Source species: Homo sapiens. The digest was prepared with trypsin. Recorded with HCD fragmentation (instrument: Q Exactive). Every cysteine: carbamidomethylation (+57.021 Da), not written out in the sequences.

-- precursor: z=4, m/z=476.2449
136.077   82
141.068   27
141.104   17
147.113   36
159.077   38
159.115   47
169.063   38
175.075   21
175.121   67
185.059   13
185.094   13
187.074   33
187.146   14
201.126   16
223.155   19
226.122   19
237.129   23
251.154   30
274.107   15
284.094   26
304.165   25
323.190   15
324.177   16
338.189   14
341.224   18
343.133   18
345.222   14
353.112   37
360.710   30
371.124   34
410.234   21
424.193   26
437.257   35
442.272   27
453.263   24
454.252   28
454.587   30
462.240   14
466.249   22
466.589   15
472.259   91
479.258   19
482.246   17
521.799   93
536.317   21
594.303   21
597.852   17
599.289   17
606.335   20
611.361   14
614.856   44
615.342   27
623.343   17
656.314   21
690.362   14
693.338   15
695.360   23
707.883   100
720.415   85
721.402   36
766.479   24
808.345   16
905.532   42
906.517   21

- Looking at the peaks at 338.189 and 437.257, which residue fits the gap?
  Subtraction gives 99.068, which matches the residue mass of valine (V) (99.068).

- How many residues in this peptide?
  It has 18 residues.

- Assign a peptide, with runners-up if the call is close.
  EGDSVGESVHGKPSVVYR
How sure: 0.99

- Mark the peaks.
  136.077 -> Y immonium | 159.077 -> a2 | 169.063 -> b2-H2O | 175.121 -> y1 | 185.094 -> internal PS | 187.074 -> b2 | 274.107 -> a3 | 284.094 -> b3-H2O | 338.189 -> y2 | 360.710 -> y6 2+ | 371.124 -> b4-H2O | 410.234 -> y11 3+ | 437.257 -> y3 | 453.263 -> y8 2+ | 472.259 -> y13 3+ | 521.799 -> y9 2+ | 606.335 -> y5-NH3 | 614.856 -> y11 2+ | 707.883 -> y13 2+ | 720.415 -> y6 | 905.532 -> y8